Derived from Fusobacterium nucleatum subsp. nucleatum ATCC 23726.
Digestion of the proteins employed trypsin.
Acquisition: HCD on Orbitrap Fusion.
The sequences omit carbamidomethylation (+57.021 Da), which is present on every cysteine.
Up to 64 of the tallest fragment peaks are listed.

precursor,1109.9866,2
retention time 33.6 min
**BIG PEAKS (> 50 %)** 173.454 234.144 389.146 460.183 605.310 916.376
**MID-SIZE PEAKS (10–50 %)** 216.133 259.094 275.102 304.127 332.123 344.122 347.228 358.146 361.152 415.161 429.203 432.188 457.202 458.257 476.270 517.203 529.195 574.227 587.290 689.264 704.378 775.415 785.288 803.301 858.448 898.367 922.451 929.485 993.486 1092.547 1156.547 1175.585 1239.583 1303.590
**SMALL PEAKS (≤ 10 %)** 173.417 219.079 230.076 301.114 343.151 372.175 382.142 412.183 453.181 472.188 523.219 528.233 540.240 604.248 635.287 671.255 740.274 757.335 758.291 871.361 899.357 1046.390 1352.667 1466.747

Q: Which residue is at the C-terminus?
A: K, that is, lysine.

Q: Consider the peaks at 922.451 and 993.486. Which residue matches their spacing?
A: A gap of 71.035 fits alanine (A), residue mass 71.037.

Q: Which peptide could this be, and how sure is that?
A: [-17.0265]-QYGGAGGDNLM[+15.9949]YAM[+15.9949]AVEELSK [0.99]

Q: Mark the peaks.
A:
  389.146 b4
  916.376 b10
  605.310 y5
  234.144 y2
  460.183 b5
  332.123 b3
  517.203 b6
  347.228 y3
  476.270 y4
  775.415 y7
  1239.583 y11-CH4SO
  1156.547 y10
  1092.547 y10-CH4SO
  993.486 y9
  704.378 y6
  922.451 y8
  432.188 a5
  361.152 a4
  344.122 int. GGDN
  574.227 b7
  275.102 b2
  898.367 b10-H2O
  1303.590 y11
  785.288 b9-H2O
  216.133 y2-H2O
  259.094 int. EE
  304.127 a3
  458.257 y4-H2O
  803.301 b9
  689.264 b8
  899.357 b10-NH3
  230.076 int. DN
  1352.667 y12-CH4SO
  1046.390 b11-NH3
  382.142 int. M[+15.9949]YA
  372.175 int. EEL
  301.114 int. AGGD
  757.335 y13-NH3^2
  453.181 int. YAM[+15.9949]A
  219.079 int. AM[+15.9949]